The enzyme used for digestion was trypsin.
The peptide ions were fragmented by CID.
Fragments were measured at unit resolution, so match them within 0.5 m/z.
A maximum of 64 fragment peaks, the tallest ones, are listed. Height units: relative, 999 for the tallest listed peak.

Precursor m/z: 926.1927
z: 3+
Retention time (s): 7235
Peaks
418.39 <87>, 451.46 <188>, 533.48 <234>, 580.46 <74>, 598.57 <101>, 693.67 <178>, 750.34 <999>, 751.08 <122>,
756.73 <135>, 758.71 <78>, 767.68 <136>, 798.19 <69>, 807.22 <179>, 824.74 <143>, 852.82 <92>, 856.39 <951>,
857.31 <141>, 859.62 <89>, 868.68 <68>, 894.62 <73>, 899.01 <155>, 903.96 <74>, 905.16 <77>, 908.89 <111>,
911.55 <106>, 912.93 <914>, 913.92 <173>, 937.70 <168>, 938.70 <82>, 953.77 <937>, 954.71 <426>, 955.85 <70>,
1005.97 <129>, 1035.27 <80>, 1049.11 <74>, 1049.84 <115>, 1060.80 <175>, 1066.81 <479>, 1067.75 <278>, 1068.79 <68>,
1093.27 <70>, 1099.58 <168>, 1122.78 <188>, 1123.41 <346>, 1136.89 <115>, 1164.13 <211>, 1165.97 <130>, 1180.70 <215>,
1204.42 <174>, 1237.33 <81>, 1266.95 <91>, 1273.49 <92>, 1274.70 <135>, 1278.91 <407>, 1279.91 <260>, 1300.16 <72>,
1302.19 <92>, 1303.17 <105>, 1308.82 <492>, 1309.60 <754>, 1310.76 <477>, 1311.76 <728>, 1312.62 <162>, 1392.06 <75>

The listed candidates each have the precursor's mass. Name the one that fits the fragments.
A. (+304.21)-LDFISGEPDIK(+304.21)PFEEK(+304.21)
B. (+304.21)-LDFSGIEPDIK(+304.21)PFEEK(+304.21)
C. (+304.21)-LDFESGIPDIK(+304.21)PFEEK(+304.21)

B, peptide (+304.21)-LDFSGIEPDIK(+304.21)PFEEK(+304.21). b and y ions with a match: 17 for A, 20 for B and 16 for C.

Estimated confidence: confident
Identified fragments: 418.39 (b1), 451.46 (y1), 533.48 (b2), 580.46 (y2), 693.67 (y6++), 750.34 (y7++), 767.68 (b4), 824.74 (b5), 856.39 (y9++), 903.96 (b11-H2O++), 912.93 (b11++), 937.70 (b6), 938.70 (b6 isotope), 953.77 (y5), 954.71 (y5 isotope), 1005.97 (y12++), 1049.11 (y13++), 1066.81 (b7), 1067.75 (b7 isotope), 1099.58 (b14++), 1122.78 (y14++), 1278.91 (b9), 1279.91 (b9 isotope), 1392.06 (b10)